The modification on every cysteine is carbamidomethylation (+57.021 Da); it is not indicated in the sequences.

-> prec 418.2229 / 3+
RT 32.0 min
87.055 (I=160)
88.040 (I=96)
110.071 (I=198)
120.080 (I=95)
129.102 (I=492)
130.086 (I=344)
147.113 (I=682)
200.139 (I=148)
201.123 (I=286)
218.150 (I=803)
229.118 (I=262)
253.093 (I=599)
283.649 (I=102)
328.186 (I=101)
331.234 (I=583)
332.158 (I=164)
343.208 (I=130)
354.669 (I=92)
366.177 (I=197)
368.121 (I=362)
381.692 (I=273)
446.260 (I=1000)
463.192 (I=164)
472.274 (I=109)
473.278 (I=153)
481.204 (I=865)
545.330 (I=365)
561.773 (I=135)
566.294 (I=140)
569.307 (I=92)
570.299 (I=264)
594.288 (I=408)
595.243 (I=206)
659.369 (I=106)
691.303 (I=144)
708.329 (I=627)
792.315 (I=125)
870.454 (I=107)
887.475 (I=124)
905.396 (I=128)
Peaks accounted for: 147.113 (y1 +K), 218.150 (y2 +A), 331.234 (y3 +L), 446.260 (y4 +D), 545.330 (y5 +V), 659.369 (y6 +N), 887.475 (y8 +DL), 229.118 (b2 +ID), 366.177 (b3 +H), 481.204 (b4 +D), 594.288 (b5 +L), 708.329 (b6 +N), 354.669 (b6^2), 129.102 (y1-18), 130.086 (y1-17), 200.139 (y2-18), 870.454 (y8-17), 561.773 (y10-17^2), 463.192 (b4-18), 691.303 (b6-17), 905.396 (b8-17), 201.123 (a2), 566.294 (a5), 253.093 (internal DH), 328.186 (internal VDL), 368.121 (internal DHD), 87.055 (N immonium), 88.040 (D immonium), 110.071 (H immonium)
Leading candidate: IDHDLNVDLAK (prob. 99%)
Modified residues: none
Molecular formula: C54H89N15O19
Intensity explained: 85%
Bond coverage: 9 of 10
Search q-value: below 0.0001
From protein: NAD(P)-binding domain-containing protein (SMACR_06331, A0A8S9A4W0)
Residues: 98-108
Neutral mass: 1251.647 Da

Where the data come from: Biological source: Sordaria macrospora. Recorded for this sample: strain: R19027 (wild type); genotype: wild type; genome: PRJNA391581; material: mycelium; time: 7 days; medium: BMM liquid medium; method: trypsin digestion, pH 8. Protease for the digest: trypsin.